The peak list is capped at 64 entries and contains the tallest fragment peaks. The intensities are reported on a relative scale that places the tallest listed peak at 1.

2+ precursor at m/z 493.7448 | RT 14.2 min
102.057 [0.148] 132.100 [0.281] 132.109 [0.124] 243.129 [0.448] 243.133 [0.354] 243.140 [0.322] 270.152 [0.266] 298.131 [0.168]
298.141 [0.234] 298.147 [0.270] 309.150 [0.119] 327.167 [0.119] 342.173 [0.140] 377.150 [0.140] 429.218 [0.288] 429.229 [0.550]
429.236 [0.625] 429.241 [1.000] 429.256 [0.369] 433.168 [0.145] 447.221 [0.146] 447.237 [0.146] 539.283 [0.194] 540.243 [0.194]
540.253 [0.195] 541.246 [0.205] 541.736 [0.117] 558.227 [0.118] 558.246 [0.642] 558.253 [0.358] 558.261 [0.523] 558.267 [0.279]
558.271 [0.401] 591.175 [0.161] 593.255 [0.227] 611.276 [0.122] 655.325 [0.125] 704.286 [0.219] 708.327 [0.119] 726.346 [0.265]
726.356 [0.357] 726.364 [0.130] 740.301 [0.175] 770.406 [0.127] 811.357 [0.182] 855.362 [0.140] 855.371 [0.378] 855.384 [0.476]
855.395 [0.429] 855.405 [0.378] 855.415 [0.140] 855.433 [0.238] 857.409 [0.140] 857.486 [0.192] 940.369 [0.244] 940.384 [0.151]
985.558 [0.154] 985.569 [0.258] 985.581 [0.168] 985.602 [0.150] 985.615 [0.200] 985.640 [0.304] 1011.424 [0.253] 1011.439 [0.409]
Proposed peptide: SEVNQPAEL 0.99
PTMs: none | Chemical formula: C41H67N11O17 | Theoretical neutral mass: 985.4716 Da | Matched intensity: 21% | Backbone bonds with an ion: 4 of 8 | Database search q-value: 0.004 | Source protein: Protein transport protein Sec23B (SEC23B, Q15437) | Species: Homo sapiens
Peak labels: 429.236 is y4 | 855.384 is b8 | 558.253 is b5 | 243.133 is y2-H2O | 132.100 is y1 | 726.346 is b7 | 298.141 is b3-H2O | 539.283 is y5-H2O | 540.243 is b5-H2O | 102.057 is imm(E) | 342.173 is int. VNQ | 770.406 is y7 | 708.327 is b7-H2O

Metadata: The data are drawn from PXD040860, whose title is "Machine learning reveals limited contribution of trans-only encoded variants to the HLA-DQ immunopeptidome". The analysed material came from Homo sapiens. Sample conditions: run type: fraction series; strain: IHW09075; material: HLA-homozygous B lymphoblastoid cells; medium: RPMI with 15% fetal bovine serum and sodium pyruvate; extract: HLA-DQ-bound peptides (SPVL3 antibody affinity eluate); fraction: RP-HPLC fraction 17. The analysis was done without digesting the sample with a protease. Acquisition was done on TripleTOF 5600.